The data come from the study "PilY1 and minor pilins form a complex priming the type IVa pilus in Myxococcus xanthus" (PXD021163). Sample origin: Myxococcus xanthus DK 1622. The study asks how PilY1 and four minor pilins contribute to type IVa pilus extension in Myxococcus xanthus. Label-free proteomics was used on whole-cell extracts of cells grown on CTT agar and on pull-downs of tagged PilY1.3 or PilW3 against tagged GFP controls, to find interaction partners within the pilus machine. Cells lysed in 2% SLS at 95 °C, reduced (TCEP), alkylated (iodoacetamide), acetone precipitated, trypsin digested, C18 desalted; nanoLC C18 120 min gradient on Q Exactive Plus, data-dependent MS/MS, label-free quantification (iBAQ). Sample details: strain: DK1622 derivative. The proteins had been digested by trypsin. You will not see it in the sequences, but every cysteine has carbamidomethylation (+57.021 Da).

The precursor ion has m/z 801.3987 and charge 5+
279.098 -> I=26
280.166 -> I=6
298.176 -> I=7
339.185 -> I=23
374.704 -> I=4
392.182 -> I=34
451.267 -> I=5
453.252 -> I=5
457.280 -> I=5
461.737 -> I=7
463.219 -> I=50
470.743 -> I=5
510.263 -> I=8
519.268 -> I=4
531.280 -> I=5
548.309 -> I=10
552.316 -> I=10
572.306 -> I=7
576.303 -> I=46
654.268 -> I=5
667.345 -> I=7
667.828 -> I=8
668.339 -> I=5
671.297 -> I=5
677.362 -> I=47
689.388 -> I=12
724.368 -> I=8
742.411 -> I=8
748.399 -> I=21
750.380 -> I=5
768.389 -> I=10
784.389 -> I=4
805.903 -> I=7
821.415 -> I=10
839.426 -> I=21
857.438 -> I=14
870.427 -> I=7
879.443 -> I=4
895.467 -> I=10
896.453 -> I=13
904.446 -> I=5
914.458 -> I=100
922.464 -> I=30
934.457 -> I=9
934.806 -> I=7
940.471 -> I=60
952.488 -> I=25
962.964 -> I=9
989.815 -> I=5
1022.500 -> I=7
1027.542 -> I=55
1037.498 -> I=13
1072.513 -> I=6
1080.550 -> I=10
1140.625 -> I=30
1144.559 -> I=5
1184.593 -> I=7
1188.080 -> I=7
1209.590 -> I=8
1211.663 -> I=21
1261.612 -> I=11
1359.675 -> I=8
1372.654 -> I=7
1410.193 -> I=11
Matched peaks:
ion	m/z
b9	940.471
internal-GLYE	463.219
y5	677.362
b9-H2O	922.464
y8	952.488
y5^2	339.185
b8	839.426
y6	748.399
y18^2	1037.498
y22^2	1261.612
y25^2	1410.193
b8-H2O	821.415
y7	895.467
y9	1080.550
b7	768.389
b5	552.316
y10	1209.590
b10-H2O^2	510.263
b11	1184.593
b3-H2O	298.176
y11	1372.654
y21^2	1188.080
b6	667.345
b9-H2O^2	461.737
y16^2	904.446
y20^2	1144.559
b9^2	470.743
y3	451.267
b4	453.252
b7-H2O	750.380
b10^2	519.268
y6^2	374.704
Best match: LTTHVDTATPFPSIFSTIHEAGHGLYEQGFAPELYR 99%
Modifications: none | Formula: C184H268N46O55 | Calculated monoisotopic mass: 4001.9588 Da | Precursor error: -0.4 ppm | Share of listed intensity explained: 48% | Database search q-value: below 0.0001 | Protein match: Metal-dependent carboxypeptidase (MXAN_5988, Q1CZQ0) | Residues: 245-280 | Protein's organism: Myxococcus xanthus | Stretches of unproven order: L1-H4, P12-I14, T17-I18, H19-E20, A21-L25, P32-E33, L34-R36